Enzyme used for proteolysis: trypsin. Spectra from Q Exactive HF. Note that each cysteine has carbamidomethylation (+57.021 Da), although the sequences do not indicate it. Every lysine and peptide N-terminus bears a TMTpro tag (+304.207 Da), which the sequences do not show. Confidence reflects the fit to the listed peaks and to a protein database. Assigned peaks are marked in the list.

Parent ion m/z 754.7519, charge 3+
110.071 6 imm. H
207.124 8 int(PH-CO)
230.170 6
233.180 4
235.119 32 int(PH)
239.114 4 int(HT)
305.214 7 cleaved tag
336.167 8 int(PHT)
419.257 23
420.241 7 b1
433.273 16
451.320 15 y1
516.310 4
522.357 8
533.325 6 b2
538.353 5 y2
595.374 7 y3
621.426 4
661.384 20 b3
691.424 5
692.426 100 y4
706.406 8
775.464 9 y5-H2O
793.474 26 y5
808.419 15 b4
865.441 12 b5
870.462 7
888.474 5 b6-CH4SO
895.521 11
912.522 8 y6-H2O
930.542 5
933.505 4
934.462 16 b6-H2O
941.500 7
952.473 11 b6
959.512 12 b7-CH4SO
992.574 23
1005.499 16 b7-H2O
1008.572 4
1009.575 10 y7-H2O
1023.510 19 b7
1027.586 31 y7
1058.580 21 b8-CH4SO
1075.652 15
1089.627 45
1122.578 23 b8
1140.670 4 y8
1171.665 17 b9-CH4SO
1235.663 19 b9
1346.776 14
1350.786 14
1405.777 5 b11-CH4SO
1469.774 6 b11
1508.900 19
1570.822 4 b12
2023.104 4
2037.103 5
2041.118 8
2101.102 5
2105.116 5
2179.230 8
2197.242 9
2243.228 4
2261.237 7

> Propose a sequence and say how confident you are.
- DIQM[+15.9949]GSAVLPHTPGSK [0.99]

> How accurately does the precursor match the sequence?
The calculated m/z equals 754.7518; accordingly, the error equals +0.2 ppm.

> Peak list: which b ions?
b1, b2, b3, b4, b5, b6, b7, b8, b9, b11 and b12.